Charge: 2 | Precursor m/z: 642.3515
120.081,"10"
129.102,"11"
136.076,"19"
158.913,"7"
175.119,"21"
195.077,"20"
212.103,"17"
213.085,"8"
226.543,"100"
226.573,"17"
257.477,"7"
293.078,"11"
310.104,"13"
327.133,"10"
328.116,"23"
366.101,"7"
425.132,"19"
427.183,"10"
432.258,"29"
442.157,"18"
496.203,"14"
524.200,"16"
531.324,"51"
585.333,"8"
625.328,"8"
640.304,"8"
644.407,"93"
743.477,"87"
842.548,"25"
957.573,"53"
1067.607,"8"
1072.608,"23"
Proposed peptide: NPDDVVIVSAVR
Assignment confidence: very high
PTMs: none
Theoretical neutral mass: 1282.6881 Da
Explained intensity: 72%
Bond coverage: 9 of 11
Measured neutral mass: 1282.688 Da
Residues the ladder does not order: S9-V11
Marked peaks: 175.119 y1; 195.077 b2-NH3; 212.103 b2; 213.085 internal PD; 310.104 b3-NH3; 327.133 b3; 328.116 internal PDD; 425.132 b4-NH3; 427.183 internal PDDV; 432.258 y4; 442.157 b4; 524.200 b5-NH3; 531.324 y5; 585.333 y11^2; 640.304 b6; 644.407 y6; 743.477 y7; 842.548 y8; 957.573 y9; 1072.608 y10

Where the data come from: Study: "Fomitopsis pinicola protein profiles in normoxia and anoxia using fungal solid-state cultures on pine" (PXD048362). Organism of origin: Fomitopsis pinicola. Proteolysis: trypsin. Instrument = Orbitrap Exploris 480.